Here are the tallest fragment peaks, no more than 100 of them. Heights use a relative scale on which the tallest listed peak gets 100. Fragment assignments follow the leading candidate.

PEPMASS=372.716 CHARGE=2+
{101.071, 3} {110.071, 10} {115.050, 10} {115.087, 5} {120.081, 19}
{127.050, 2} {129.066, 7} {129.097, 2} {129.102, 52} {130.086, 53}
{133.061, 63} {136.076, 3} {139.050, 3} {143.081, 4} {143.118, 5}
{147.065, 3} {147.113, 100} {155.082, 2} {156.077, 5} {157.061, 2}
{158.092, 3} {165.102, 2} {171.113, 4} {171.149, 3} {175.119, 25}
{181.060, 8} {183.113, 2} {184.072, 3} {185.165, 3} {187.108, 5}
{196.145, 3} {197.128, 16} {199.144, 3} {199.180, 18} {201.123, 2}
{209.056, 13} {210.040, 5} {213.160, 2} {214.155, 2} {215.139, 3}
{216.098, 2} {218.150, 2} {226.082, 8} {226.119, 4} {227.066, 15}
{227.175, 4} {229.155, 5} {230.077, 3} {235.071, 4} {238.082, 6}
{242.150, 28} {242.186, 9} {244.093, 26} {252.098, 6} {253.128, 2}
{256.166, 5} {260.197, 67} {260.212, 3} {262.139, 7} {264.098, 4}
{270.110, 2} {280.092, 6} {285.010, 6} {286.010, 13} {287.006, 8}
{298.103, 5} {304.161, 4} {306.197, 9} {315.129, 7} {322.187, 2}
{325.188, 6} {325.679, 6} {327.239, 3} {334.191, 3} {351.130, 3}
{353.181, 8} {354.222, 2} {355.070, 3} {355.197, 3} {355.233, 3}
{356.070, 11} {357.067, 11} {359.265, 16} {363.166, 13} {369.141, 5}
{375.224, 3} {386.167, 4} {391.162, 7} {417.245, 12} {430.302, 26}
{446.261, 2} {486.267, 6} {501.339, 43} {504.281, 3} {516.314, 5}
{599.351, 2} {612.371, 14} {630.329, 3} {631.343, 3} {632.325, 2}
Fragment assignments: 147.113 [y1], 260.197 [y2], 359.265 [y3], 430.302 [y4], 501.339 [y5], 244.093 [b2], 315.129 [b3], 386.167 [b4], 129.102 [y1-H2O], 130.086 [y1-NH3], 242.186 [y2-H2O], 612.371 [y6-NH3], 226.082 [b2-H2O], 227.066 [b2-NH3], 298.103 [b3-NH3], 369.141 [b4-NH3], 216.098 [a2], 242.150 [AAV internal], 355.233 [AAVL internal], 101.071 [immonium Q]
Candidate: DQAAVLK [98%]
Modifications: none
Elemental formula: C32H57N9O11
Calculated mass: 743.4178 Da
Intensity explained: 50%
Backbone bonds with an ion: 5 of 6

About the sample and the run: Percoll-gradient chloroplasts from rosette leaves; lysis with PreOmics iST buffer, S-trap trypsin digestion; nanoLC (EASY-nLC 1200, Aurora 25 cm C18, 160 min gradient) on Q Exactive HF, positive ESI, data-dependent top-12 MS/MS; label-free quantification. Conditions of this sample: organism: Arabidopsis thaliana; strain: Col-0; material: purified chloroplasts from rosette leaves; time: about 9 weeks after sowing; medium: potting mix, short day (10 h light); extract: PreOmics iST lysis, S-trap tryptic digest. Digestion was done with trypsin. These are HCD spectra acquired on Q Exactive HF.